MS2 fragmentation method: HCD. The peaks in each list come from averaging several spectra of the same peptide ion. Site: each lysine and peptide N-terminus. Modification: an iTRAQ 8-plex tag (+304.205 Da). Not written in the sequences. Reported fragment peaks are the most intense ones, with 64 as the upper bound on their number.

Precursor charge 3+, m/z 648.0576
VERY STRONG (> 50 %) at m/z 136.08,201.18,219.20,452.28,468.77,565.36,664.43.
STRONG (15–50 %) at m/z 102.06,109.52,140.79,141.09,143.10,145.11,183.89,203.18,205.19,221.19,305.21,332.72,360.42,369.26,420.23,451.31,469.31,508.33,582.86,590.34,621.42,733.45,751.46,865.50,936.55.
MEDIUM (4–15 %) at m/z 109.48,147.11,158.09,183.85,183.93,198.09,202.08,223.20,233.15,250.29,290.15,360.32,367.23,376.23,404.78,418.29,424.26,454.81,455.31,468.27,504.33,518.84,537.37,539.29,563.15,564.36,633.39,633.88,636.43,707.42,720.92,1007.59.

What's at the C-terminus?
Lysine, written K.

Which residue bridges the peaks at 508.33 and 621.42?
The peaks are 113.09 apart, matching leucine or isoleucine (L/I) with residue mass 113.08.

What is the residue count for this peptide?
Number of residues: 14.

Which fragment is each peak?
565.36 b2, 452.28 b1, 664.43 b3, 508.33 y2, 865.50 b5, 451.31 y1, 621.42 y3, 936.55 b6, 733.45 b4-H2O, 305.21 intact tag, 751.46 b4, 424.26 y6-NH3^2+, 1007.59 b7, 537.37 a2, 636.43 a3

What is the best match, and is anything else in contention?
1. FLVSNAAAGSVIGK	99%